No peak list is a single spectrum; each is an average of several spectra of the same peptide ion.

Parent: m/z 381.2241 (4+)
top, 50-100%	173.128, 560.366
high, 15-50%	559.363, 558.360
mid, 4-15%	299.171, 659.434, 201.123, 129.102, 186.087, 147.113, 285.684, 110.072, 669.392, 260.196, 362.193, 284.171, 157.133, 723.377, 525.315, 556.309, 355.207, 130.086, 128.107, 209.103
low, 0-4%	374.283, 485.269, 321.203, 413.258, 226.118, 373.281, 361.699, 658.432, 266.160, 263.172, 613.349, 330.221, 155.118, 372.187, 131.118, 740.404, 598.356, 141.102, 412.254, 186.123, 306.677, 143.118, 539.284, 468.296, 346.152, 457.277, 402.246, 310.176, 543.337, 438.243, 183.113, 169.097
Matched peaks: [(147.11, "y1 +K"), (284.17, "y2 +H"), (355.21, "y3 +A"), (468.30, "y4 +L"), (525.32, "y5 +G"), (306.68, "y6++ +S"), (740.40, "y7 +Q"), (485.27, "b4"), (598.36, "b5 +L"), (669.39, "b6 +A"), (129.10, "y1-H2O"), (130.09, "y1-NH3"), (266.16, "y2-H2O"), (723.38, "y7-NH3"), (361.70, "y7-H2O++"), (362.19, "y7-NH3++"), (143.12, "a1"), (457.28, "a4"), (110.07, "imm. H")]
Putative peptide: [+57.0215]-LGKELALQSGLAHK [low, 45%] / LGK[+57.0215]ELALQSGLAHK [very low, 30%] / LGKE[+57.0215]LALQSGLAHK [very low, 20%]
Protein match: Pyruvate kinase I (pykF, P0AD61); Location: 432-445; Protein's organism: Escherichia coli

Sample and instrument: Species of origin: Escherichia coli. Fragmentation: HCD.